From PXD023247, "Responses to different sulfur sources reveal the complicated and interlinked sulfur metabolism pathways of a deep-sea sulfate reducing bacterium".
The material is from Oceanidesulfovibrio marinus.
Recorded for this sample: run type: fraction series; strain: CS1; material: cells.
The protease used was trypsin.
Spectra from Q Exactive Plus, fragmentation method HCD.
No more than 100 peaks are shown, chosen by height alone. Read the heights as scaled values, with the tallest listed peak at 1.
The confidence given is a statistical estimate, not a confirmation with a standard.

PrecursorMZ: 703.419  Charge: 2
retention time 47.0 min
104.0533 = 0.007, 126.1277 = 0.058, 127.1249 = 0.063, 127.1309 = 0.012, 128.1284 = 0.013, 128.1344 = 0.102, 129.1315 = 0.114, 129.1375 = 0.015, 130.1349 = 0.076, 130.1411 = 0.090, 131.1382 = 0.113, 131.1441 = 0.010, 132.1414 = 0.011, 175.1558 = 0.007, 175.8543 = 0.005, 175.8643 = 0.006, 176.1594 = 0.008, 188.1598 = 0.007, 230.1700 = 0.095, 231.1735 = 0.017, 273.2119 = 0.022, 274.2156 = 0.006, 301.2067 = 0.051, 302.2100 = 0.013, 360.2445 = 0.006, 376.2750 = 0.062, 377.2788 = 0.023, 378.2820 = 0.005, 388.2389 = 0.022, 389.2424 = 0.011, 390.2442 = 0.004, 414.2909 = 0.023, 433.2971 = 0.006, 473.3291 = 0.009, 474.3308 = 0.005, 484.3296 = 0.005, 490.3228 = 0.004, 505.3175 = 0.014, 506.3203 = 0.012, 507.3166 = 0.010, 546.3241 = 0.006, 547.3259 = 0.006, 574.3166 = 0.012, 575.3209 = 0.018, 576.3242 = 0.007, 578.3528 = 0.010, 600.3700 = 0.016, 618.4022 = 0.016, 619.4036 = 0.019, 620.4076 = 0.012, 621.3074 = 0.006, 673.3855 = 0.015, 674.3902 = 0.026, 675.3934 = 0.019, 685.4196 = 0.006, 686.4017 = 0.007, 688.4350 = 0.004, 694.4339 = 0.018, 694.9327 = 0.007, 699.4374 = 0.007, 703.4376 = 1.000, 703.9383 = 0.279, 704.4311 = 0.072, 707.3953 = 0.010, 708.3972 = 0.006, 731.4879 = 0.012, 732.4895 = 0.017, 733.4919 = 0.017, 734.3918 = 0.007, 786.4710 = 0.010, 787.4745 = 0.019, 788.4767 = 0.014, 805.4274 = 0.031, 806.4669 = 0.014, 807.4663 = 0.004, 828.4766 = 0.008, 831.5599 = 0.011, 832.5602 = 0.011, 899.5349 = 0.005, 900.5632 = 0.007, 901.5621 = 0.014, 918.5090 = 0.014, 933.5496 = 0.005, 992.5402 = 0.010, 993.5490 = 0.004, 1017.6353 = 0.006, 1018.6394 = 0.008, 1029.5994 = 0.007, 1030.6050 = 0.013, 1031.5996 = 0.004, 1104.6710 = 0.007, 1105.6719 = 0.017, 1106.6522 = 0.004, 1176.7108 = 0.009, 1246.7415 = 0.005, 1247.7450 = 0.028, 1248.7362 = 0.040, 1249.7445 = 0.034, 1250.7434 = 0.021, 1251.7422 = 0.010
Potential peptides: {"[TMT6plex]-ALWVEAMK[TMT6plex]": "very strong, 99%"}
Mods: a TMT 6/10/11-plex tag on the N-terminus and a TMT 6/10/11-plex tag on K8
Formula: C60[13C]8H110N12[15N]2O15S
Calculated mass: 1404.8205 Da
Share of listed intensity explained: 34%
Bond coverage: 7 of 7
Species: Oceanidesulfovibrio marinus
Precursor neutral mass: 1404.823 Da
Residues the ladder does not order: none
Annotation: tag reporter 129.13, tag reporter 131.14, tag reporter 128.13, tag ion 230.17, tag reporter 130.14, tag reporter 130.13, tag reporter 127.12, y1 376.28, tag reporter 126.13, b1 301.21, b2 414.29, y1 isotope 377.28, a1 273.21, tag ion isotope 231.17, b3 600.37, tag reporter 129.14, y5 806.47, tag reporter 128.13, b1 isotope 302.21, tag reporter 127.13, tag reporter isotope 132.14, y3 578.35, y4 707.40, y2 507.32, y6 992.54, tag reporter 131.14, b5 828.48, b4 699.44, M immonium 104.05, y4 isotope 708.40, a1 isotope 274.22, y1 2nd isotope 378.28, y5 isotope 807.47, y6 isotope 993.55